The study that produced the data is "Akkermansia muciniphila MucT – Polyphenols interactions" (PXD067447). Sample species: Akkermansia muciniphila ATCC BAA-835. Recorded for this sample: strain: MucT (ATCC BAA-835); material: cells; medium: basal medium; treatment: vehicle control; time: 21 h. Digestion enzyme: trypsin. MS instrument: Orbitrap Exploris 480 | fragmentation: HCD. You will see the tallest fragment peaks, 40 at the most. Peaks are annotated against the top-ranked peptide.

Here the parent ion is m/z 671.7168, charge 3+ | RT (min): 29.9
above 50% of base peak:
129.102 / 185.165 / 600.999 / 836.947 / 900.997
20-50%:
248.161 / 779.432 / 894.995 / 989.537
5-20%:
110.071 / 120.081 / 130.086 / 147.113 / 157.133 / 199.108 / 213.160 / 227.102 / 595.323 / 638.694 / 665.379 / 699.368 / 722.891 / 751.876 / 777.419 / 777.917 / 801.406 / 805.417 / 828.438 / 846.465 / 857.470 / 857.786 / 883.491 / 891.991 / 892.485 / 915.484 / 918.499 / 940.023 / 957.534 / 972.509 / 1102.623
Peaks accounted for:
147.113 y1
248.161 y2
805.417 y7
918.499 y8
989.537 y9
1102.623 y10
665.379 y12^2+
722.891 y13^2+
779.432 y14^2+
836.947 y15^2+
900.997 y16^2+
600.999 y16^3+
957.534 y17^2+
638.694 y17^3+
213.160 b2
883.491 b16^2+
129.102 y1-H2O
130.086 y1-NH3
972.509 y9-NH3
828.438 y15-NH3^2+
891.991 y16-H2O^2+
892.485 y16-NH3^2+
185.165 a2
Candidate: VIKDLDNLLALNRSAETK
Certainty: 99%
Next best: nothing close
Modifications: none
Molecular formula: C87H153N25O29
Theoretical neutral mass: 2012.1266 Da
Precursor mass error: +1.0 ppm
Explained intensity: 76%
Bonds covered: 12 of 17
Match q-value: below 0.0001
Protein match: Uncharacterized protein (Amuc_1910, B2UNK8)
Protein positions: 32-49
Stretches of unproven order: N7-L8, N12-E16